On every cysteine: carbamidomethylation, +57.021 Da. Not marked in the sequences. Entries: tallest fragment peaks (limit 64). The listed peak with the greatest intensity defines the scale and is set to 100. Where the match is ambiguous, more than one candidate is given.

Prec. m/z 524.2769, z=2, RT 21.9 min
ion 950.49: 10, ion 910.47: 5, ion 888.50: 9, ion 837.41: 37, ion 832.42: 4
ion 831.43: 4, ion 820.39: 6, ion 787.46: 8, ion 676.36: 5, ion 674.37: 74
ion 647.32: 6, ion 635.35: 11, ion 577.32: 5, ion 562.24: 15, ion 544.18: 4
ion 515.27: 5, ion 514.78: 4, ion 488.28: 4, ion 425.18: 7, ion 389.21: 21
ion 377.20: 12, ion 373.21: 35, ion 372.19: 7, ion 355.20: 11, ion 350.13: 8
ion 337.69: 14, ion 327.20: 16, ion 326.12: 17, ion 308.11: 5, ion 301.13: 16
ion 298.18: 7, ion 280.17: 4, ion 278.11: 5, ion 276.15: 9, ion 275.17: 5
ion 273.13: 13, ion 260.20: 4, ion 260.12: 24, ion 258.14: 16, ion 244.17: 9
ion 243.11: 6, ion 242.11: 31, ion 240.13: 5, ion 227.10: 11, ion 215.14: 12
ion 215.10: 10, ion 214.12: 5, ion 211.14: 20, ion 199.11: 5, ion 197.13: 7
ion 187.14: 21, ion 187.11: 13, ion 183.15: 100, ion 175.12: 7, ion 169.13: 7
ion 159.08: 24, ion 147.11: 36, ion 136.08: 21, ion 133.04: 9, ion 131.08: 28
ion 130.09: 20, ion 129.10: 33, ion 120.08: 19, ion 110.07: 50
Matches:
  PISDFVNQK - 99%
Formula: C47H74N12O15
Theoretical neutral mass: 1046.5397 Da
Explained intensity: 37%
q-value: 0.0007
Neutral mass: 1046.539 Da
Stretches of unproven order: none
Assignments:
120.08 → immonium F
129.10 → y1-H2O
130.09 → y1-NH3
147.11 → y1
183.15 → a2
211.14 → b2
258.14 → y2-NH3
275.17 → y2
280.17 → b3-H2O
298.18 → b3
350.13 → SDF internal
372.19 → y3-NH3
389.21 → y3
488.28 → y4
515.27 → precursor-H2O++
635.35 → y5
820.39 → y7-NH3
837.41 → y7
950.49 → y8

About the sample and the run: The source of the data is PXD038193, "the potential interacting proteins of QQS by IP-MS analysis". Organism(s): Arabidopsis thaliana. Anthers at flower stages 12-15 were collected; proteins were immunoprecipitated via the FLAG or GFP tag and analysed by LC-MS/MS on an LTQ instrument. Experimental condition: material: anthers; time: flower stage 12-15; genotype: QQS overexpression (35S:QQS-Flag); extract: anti-FLAG immunoprecipitation. Peptides were generated by digestion with trypsin. MS/MS on LTQ, fragmentation by HCD.